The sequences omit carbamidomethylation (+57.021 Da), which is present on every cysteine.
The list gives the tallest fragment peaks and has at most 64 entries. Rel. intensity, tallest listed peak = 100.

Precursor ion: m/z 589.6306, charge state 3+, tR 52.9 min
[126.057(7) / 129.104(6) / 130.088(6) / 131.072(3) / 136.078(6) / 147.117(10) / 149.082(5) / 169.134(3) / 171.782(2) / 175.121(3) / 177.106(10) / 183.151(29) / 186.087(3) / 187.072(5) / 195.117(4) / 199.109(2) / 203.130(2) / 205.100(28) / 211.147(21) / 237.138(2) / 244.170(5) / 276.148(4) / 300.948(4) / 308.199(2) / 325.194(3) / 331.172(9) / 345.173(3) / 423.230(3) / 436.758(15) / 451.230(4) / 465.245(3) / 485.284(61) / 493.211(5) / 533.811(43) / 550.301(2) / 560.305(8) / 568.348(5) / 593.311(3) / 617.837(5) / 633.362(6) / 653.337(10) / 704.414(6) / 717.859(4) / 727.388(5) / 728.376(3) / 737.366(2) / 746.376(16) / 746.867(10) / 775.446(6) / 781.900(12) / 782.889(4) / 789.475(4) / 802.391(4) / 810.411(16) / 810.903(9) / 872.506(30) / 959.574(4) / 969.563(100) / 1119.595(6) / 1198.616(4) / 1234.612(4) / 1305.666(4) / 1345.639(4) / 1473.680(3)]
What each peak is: y3 +FEK = 423.230, y5 +PL = 633.362, y6 +R = 789.475, y8 +GL = 959.574, y9 +C = 1119.595, y9++ = 560.305, y10 +D = 1234.612, y11 +A = 1305.666, y11++ = 653.337, y12++ +E = 717.859, y13++ +G = 746.376, y14++ +A = 781.900, y15++ +G = 810.411, b2 +FG = 205.100, y1-H2O = 129.104, y1-NH3 = 130.088, y13-H2O++ = 737.366, b14-H2O = 1473.680, a2 = 177.106, int. GAG = 186.087
Top candidate: FGAGEADCGLRPLFEK - 99%
Modified residues: only the fixed ones
Molecular formula: C78H119N21O24S
Theoretical neutral mass: 1765.8458 Da
Bonds covered: 11 of 15
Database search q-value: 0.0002
Protein: Prothrombin (F2, P00735)
Precursor neutral mass: 1765.870 Da
Residues the ladder does not order: G9-L10, P12-L13, F14-K16

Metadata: Species: Homo sapiens. The peptides result from digestion with trypsin. Acquired on Q Exactive with HCD.